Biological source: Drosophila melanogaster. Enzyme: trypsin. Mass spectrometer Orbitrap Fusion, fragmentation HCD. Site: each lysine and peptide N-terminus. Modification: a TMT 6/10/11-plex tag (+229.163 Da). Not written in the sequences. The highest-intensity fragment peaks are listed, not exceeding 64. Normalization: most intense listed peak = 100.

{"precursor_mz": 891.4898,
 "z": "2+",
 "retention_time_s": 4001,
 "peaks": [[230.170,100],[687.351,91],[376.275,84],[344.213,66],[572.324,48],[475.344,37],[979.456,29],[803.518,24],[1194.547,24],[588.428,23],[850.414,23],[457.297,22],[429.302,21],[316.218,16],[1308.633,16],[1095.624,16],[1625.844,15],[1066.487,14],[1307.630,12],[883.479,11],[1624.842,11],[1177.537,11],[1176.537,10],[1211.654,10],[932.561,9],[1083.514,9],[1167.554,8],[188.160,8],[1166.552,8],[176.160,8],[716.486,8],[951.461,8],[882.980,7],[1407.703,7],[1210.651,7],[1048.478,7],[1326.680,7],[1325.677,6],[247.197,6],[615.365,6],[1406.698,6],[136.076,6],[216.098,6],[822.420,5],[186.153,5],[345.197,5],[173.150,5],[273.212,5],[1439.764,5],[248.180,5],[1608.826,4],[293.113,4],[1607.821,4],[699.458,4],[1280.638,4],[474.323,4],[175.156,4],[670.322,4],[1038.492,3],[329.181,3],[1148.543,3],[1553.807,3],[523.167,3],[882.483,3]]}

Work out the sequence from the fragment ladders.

The 2+ precursor ion, m/z 891.4898, has neutral mass 1780.965 Da.

y series, read from the C-terminus, beginning at water plus a proton (19.018):
y1 376.275: +357.257 = K(+229.16)
y2 475.344: +99.069 = V
y3 588.428: +113.084 = L/I
y4 716.486: +128.058 = Q
y5 803.518: +87.032 = S
y6 932.561: +129.043 = E
y7 1095.624: +163.063 = Y
y8 1210.651: +115.027 = D
y9 1325.677: +115.026 = D
End of the y ladder to MH+: 456.30 = tentatively A + R, or L/I + N, or Q + V, after taking off the terminal +229.16, order unknown

The b series is read from the N-terminus and starts from a proton (1.007):
b1 344.213: +343.206 = N with the terminal +229.16
b2 457.297: +113.084 = L/I
b3 572.324: +115.027 = D
b4 687.351: +115.027 = D
b5 850.414: +163.063 = Y
b6 979.456: +129.042 = E
b7 1066.487: +87.031 = S
b8 1194.547: +128.060 = Q
b9 1307.630: +113.083 = L/I
b10 1406.698: +99.068 = V
Interval from the last b ion to the full peptide (MH+ less H2O): 357.26 = K(+229.16)

The spectrum is assigned to NIDDYESQLVK, calculated mass 1780.961 Da. The ladders do not distinguish L from I.

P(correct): 99%
Assigned peaks: 376.275 y1 +K, 475.344 y2 +V, 588.428 y3 +L, 716.486 y4 +Q, 803.518 y5 +S, 932.561 y6 +E, 1095.624 y7 +Y, 1210.651 y8 +D, 1325.677 y9 +D, 344.213 b1 +N, 457.297 b2 +I, 572.324 b3 +D, 687.351 b4 +D, 850.414 b5 +Y, 979.456 b6 +E, 1066.487 b7 +S, 1194.547 b8 +Q, 1307.630 b9 +L, 1406.698 b10 +V, 699.458 y4-17, 670.322 b4-17, 1048.478 b7-18, 1176.537 b8-18, 316.218 a1, 429.302 a2, 822.420 a5, 951.461 a6, 1038.492 a7, 1166.552 a8, 882.483 prec-18^2, 882.980 prec-17^2, 216.098 int(SQ), 293.113 int(YE), 329.181 int(SQL), 523.167 int(DDYE), 136.076 immonium Y, 230.170 intact tag, 883.479 prec-17^2 isotope, 1167.554 a8 isotope, 1177.537 b8-18 isotope, 1211.654 y8 isotope, 1308.633 b9 isotope, 1326.680 y9 isotope, 1407.703 b10 isotope